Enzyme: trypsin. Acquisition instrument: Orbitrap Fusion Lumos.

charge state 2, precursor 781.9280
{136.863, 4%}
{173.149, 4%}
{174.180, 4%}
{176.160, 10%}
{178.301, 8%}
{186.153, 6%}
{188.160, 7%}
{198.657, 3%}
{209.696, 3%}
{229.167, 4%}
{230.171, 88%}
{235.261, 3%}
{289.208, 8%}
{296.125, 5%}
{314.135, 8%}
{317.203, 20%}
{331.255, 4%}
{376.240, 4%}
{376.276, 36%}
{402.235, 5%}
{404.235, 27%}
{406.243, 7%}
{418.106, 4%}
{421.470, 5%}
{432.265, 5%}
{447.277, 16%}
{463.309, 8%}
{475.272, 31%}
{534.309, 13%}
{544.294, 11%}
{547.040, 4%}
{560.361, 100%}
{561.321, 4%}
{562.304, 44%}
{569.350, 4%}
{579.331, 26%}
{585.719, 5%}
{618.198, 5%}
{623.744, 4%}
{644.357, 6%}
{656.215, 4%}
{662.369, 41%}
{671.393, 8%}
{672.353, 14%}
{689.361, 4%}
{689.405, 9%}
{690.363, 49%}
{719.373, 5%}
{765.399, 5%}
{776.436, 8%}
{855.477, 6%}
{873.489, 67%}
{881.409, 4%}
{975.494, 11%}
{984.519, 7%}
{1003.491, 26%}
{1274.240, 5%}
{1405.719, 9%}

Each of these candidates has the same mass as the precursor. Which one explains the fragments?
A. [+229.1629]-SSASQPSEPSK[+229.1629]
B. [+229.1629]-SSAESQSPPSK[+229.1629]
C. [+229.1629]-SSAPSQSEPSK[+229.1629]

The peptide is [+229.1629]-SSASQPSEPSK[+229.1629] (A).

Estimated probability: 99%
Peak labels: tag ion 230.17, a1 289.21, internal PSE-H2O 296.13, internal PSE 314.14, b1 317.20, a2 376.24, y1 376.28, b2 404.24, a3 447.28, y2 463.31, b3 475.27, a4 534.31, b4-H2O 544.29, y3 560.36, b4 562.30, a5 662.37, y4-H2O 671.39, b5-H2O 672.35, y4 689.41, b5 690.36, y5 776.44, y6-H2O 855.48, y6 873.49, a8 975.49, y7-NH3 984.52, b8 1003.49